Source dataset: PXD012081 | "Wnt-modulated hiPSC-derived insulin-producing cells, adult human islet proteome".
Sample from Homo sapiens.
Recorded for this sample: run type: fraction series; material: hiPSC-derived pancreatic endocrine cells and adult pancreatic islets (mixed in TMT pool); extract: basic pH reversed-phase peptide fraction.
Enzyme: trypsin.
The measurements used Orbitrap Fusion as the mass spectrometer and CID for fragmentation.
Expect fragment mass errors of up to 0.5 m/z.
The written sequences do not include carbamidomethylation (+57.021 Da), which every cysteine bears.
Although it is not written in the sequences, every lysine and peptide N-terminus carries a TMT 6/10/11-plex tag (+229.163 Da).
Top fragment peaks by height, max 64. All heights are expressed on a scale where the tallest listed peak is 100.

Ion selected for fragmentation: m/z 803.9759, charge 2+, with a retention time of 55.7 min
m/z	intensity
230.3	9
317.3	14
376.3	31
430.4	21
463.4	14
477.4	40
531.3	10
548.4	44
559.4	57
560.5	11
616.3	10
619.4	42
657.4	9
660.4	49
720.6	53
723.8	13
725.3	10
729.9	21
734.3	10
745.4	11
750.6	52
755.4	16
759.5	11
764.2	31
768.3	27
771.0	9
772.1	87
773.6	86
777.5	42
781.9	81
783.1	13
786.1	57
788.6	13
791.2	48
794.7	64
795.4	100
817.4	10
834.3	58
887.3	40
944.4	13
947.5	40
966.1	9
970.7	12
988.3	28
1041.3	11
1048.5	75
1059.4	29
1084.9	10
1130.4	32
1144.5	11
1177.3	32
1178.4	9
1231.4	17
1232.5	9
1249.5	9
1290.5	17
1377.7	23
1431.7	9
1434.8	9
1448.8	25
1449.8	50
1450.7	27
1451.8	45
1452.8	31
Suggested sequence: SLETLNTAATK - 99%
Elemental formula: C64[13C]8H125N15[15N]2O23; Precursor mass error: +1.8 ppm; Share of listed intensity explained: 47%; Measured neutral mass: 1605.937 Da
Peak assignments: 317.3 b1 | 376.3 y1 | 430.4 b2 | 477.4 y2 | 531.3 a3 or y3-NH3 | 548.4 y3 | 559.4 b3 | 560.5 b3 M+1 | 619.4 y4 | 660.4 b4 | 720.6 y5 | 745.4 a5 | 755.4 b5-H2O | 773.6 b5 | 794.7 precursor-H2O 2+ | 817.4 y6-NH3 | 834.3 y6 | 887.3 b6 | 947.5 y7 | 970.7 b7-H2O | 988.3 b7 | 1048.5 y8 | 1059.4 b8 | 1130.4 b9 | 1290.5 y10